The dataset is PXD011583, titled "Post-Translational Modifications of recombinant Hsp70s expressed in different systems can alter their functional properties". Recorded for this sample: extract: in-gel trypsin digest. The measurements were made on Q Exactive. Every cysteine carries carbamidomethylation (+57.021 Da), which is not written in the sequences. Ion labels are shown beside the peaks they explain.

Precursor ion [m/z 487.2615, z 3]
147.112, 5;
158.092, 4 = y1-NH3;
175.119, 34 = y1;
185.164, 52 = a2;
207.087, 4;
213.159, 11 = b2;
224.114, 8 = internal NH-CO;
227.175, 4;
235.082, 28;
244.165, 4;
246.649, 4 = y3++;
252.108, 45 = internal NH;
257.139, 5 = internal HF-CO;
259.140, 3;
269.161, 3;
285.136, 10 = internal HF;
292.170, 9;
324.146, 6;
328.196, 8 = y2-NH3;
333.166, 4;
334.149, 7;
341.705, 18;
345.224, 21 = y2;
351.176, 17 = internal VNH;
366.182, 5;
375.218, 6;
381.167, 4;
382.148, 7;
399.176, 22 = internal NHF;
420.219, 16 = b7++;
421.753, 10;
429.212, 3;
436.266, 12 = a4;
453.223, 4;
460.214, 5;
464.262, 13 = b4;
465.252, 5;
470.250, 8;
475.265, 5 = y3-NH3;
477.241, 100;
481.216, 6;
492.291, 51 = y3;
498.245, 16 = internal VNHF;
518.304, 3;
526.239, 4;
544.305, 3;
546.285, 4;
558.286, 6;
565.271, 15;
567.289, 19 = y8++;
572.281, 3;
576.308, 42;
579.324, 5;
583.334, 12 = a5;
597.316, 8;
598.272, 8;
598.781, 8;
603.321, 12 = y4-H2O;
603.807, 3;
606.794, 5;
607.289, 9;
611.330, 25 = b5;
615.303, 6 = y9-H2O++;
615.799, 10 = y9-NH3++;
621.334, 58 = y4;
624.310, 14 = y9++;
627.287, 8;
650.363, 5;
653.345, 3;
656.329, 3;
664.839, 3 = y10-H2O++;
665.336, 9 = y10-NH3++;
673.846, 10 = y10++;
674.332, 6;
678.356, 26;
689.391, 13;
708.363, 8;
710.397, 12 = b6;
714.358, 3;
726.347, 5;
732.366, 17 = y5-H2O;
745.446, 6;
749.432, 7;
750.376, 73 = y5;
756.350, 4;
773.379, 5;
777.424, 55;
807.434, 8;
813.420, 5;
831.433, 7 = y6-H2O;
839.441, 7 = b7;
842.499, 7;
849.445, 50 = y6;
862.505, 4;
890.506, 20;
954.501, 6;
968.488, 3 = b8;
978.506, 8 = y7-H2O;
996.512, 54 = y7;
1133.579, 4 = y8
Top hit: LVNHFVEEFK[Acetyl]R 99%
Modifications: acetylation on K10
Elemental formula: C68H102N18O18
Calculated monoisotopic mass: 1458.7619 Da
Precursor neutral mass: 1458.763 Da
Residues the ladder does not order: none